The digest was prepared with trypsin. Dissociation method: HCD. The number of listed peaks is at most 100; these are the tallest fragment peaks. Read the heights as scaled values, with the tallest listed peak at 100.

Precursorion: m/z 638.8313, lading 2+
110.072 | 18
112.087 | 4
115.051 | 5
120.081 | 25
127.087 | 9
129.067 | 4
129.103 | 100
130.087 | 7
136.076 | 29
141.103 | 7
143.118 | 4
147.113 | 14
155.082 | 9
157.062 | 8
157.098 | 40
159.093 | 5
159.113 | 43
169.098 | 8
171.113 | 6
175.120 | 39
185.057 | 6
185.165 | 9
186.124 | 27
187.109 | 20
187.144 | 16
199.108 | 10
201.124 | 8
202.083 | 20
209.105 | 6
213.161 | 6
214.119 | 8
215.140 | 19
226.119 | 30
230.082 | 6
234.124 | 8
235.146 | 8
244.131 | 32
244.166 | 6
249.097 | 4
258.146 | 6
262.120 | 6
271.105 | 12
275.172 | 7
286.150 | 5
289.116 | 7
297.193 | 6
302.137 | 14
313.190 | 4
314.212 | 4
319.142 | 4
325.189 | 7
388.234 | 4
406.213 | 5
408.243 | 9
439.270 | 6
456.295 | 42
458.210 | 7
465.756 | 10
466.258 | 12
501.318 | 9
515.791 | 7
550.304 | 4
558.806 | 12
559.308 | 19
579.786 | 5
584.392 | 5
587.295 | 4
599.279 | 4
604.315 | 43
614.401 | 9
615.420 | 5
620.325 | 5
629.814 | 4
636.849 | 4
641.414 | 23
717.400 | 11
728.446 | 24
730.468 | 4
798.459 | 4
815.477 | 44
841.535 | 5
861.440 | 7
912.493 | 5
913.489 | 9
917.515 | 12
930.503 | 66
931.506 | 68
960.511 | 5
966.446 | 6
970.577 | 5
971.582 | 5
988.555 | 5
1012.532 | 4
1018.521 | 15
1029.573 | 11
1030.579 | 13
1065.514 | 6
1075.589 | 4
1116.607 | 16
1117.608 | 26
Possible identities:
* SNSASLLPTMQK (highly likely, 90%)
Molecular formula: C53H93N15O19S | Calculated mass: 1275.6493 Da | Mass error: -1.0 ppm | Bond coverage: 8 of 11 | Neutral mass: 1275.648 Da
Peak labels: 147.11 = y1 | 275.17 = y2 | 406.21 = y3 | 604.32 = y5 | 717.40 = y6 | 917.52 = y8 | 988.56 = y9 | 1075.59 = y10 | 202.08 = b2 | 289.12 = b3 | 129.10 = y1-H2O | 130.09 = y1-NH3 | 258.15 = y2-NH3 | 587.30 = y5-NH3 | 185.06 = b2-NH3 | 271.11 = b3-H2O